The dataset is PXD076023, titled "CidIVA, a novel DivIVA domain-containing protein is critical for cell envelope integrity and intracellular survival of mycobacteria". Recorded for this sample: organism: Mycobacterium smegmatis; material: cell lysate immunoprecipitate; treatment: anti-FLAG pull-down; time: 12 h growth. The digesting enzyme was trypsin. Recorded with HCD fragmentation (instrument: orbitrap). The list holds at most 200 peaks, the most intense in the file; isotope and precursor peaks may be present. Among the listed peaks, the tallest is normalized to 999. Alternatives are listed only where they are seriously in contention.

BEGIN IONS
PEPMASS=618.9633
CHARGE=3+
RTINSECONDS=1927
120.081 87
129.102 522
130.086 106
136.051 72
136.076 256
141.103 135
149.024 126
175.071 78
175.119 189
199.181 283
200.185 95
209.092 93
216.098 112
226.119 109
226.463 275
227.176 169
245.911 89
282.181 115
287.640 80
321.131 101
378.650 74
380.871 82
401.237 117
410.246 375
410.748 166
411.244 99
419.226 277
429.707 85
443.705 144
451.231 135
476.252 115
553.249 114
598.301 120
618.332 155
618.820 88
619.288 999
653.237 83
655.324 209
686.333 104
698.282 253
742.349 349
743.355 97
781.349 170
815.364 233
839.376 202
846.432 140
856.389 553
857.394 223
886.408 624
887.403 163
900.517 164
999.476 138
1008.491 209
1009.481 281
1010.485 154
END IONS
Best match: SQNRAEEAINSGFFER [99%]
Modified residues: none | Elemental formula: C78H119N25O28 | Mass error: +1.3 ppm | Intensity explained: 36% | Measured neutral mass: 1853.868 Da | Order taken from the database: S1-Q2, N3-E6, F14-E15
Explained peaks:
- y1, 175.119
- y3, 451.231
- y3 2+, 226.119
- y4, 598.301
- y5, 655.324
- y6, 742.349
- y7, 856.389
- b2, 216.098
- b6, 686.333
- b7, 815.364
- b8, 886.408
- b8 2+, 443.705
- b9, 999.476
- y7-NH3, 839.376
- imm. F, 120.081
- y6 isotope, 743.355
- y7 isotope, 857.394
- b8 isotope, 887.403